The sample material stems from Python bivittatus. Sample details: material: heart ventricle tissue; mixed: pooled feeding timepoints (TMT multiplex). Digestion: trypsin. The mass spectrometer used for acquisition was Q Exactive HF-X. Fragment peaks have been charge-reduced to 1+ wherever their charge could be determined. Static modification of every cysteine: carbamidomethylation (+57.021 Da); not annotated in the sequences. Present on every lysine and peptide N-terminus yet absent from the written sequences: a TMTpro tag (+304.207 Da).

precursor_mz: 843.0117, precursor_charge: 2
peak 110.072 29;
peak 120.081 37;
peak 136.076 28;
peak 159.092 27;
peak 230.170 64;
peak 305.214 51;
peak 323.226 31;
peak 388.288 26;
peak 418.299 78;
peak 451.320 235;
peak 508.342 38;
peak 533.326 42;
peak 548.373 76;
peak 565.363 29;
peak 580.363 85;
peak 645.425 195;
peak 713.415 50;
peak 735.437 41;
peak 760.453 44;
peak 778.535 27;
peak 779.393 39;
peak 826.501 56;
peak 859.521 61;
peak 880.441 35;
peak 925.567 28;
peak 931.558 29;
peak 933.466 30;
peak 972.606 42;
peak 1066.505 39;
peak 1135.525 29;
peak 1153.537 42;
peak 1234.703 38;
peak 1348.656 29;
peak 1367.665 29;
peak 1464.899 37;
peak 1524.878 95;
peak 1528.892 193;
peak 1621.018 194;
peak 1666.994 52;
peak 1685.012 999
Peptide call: LN(deam)NLVLFDK, probability 98%
Molecular formula: C66[13C]14H131N13[15N]4O21
Calculated monoisotopic mass: 1684.0057 Da
Precursor error: +1.9 ppm
Matched intensity: 53%
Bonds covered: 6 of 8
Protein: 40S ribosomal protein S25 (RPS25, A0A9F2RE70)
Matched peaks: {"120.08": "immonium F", "305.21": "whole tag", "418.30": "b1", "451.32": "y1", "533.33": "b2", "713.42": "y3", "760.45": "b4", "826.50": "y4", "859.52": "b5", "925.57": "y5", "972.61": "b6", "1234.70": "b8", "1685.01": "precursor"}